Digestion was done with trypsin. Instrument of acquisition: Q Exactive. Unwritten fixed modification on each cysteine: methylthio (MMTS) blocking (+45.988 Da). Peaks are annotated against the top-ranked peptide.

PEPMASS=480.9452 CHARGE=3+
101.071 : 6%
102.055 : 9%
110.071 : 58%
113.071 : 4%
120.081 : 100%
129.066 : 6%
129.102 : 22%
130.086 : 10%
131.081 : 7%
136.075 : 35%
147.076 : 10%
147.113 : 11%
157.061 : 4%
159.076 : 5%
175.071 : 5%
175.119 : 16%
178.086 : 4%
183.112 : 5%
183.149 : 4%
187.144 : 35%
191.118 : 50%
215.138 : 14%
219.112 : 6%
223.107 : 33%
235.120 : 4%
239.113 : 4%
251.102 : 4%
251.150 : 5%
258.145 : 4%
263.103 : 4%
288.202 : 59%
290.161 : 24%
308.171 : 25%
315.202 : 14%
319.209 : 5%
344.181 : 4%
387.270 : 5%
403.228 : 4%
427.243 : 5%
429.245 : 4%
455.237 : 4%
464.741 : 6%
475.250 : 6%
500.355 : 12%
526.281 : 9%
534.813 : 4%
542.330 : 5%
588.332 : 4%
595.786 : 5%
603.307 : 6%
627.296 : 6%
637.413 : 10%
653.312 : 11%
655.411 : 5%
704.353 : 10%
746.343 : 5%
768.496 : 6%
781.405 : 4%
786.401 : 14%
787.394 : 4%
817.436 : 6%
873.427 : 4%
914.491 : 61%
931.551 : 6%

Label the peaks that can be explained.
y_1 +K 147.11
y_3 +PA 315.20
y_4 +N 429.25
y_5 +L 542.33
y_6 +I 655.41
y_7 +L 768.50
y_8 +Y 931.55
y_9++ +H 534.81
b_2 +GT 159.08
y_1-H2O 129.10
y_1-NH3 130.09
a_2 131.08
imm H 110.07
imm Y 136.08

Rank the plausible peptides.
GTLTHYLILNPAK
Confidence in the match: 0.99
Probable co-eluting peptide: AFGIHPLTAEDIR, charge 3, m/z 480.59; its peaks: y_1 175.12, b_2 219.11, y_2 288.20, y_3 403.23, y_5 603.31, y_6 704.35, y_7 817.44, y_8 914.49